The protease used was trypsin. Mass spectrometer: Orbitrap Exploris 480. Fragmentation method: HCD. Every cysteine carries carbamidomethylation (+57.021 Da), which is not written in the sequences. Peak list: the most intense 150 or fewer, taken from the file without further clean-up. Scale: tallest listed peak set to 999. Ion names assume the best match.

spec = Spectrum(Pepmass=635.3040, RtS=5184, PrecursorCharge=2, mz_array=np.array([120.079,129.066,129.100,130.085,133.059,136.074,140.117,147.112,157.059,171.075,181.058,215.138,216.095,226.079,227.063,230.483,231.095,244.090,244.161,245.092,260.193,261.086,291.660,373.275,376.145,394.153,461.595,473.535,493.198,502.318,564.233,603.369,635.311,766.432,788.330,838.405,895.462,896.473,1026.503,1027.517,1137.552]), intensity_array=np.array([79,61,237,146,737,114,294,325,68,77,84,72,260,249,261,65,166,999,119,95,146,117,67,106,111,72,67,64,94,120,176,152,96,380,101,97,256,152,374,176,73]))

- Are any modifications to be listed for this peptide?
  None.

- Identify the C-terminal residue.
  K, that is, lysine.

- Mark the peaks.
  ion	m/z
y1-H2O	129.10
y1-NH3	130.09
imm. Y	136.07
y1	147.11
a2	216.10
b2-H2O	226.08
b2-NH3	227.06
TE internal	231.10
b2	244.09
b2 isotope	245.09
y2	260.19
ME internal	261.09
y3	373.28
EYT-H2O internal	376.15
EYT internal	394.15
y4	502.32
y5	603.37
y6	766.43
y7	895.46
y8	1026.50
y9-NH3	1137.55

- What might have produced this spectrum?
  DQMEYTEILK, near certain

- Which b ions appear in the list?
  b2.

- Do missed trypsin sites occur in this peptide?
  The peptide contains none.

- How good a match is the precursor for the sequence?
  Theory gives m/z 635.3052; the error is then -1.9 ppm.

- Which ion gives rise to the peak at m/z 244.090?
  m/z 244.090 is identified as b2, representing the first 2 residues (DQ), charge 1+.